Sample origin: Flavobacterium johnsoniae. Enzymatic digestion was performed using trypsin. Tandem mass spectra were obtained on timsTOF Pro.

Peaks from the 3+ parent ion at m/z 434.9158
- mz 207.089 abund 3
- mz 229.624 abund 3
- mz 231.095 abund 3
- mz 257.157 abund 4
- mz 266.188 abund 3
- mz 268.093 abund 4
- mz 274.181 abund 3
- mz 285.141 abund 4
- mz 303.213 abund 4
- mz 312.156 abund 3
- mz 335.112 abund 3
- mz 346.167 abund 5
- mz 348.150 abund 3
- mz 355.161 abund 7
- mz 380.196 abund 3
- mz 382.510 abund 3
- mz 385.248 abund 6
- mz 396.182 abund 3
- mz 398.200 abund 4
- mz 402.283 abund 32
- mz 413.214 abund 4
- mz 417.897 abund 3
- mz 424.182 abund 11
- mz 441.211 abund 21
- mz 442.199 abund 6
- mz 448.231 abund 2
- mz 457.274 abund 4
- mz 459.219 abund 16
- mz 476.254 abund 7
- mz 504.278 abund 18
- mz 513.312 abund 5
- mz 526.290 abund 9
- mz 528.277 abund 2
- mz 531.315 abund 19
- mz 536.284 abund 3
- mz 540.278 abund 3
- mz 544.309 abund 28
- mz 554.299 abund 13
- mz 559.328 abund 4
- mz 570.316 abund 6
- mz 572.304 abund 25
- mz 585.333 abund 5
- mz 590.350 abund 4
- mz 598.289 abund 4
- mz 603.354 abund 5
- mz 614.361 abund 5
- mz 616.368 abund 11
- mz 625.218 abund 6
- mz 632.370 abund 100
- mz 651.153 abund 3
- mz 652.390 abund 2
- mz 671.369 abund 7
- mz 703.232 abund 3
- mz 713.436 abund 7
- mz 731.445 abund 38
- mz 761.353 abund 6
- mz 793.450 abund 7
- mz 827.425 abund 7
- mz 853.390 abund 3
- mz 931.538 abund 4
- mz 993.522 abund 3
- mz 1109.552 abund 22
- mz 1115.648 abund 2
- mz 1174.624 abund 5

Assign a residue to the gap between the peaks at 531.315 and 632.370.
The distance between the peaks is 101.055, which fits the residue mass of threonine (T), 101.048.

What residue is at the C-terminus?
Lysine, symbol K.

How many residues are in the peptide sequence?
11 residues in total.

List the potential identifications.
KENSIVTEVRK [99%]

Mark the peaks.
- y2, 303.213
- y3, 402.283
- y4, 531.315
- y5, 632.370
- y6, 731.445
- y10, 1174.624
- b4, 459.219
- b5, 572.304
- b6, 671.369
- y4-18, 513.312
- y4-18^2, 257.157
- y5-18, 614.361
- y6-18, 713.436
- y8-18^2, 457.274
- b3-17, 355.161
- b4-18, 441.211
- b4-17, 442.199
- b5-18, 554.299
- b10-17^2, 570.316
- a5, 544.309
- int TE, 231.095

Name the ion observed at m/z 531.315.
m/z 531.315 is labelled y4, which refers to the last 4 residues (EVRK), charge 1+.

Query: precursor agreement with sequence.
theoretical_mz=434.9174; error=-3.6 ppm.